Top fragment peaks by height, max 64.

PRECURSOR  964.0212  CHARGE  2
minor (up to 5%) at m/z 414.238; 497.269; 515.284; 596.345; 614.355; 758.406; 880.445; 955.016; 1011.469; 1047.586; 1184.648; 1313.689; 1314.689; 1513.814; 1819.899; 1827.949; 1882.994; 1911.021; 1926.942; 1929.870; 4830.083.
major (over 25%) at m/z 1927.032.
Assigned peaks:
mz,ion
414.24,b4
497.27,b5-H2O
515.28,b5
596.35,b6-H2O
614.36,b6
880.45,b8
955.02,precursor-H2O²⁺
1047.59,y10
1184.65,y11
1313.69,y12
1314.69,y12 isotope
1513.81,y14
1827.95,y17
1927.03,precursor
Call: VTNVTVEHMNSVLGSVLK
Match confidence: 0.90
Modifications: none
Formula: C83H143N23O27S
Error: +1.8 ppm
Measured neutral mass: 1926.028 Da
Order taken from the database: T2-V4, M9-K18

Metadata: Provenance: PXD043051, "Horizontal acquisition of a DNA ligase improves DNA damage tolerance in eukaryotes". The biological source of the sample is Adineta vaga. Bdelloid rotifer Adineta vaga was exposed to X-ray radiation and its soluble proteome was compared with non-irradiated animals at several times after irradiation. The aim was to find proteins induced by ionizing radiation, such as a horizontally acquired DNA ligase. Sample conditions: material: whole animal soluble protein extract. Proteolytic enzyme: trypsin. Source instrument: timsTOF Pro.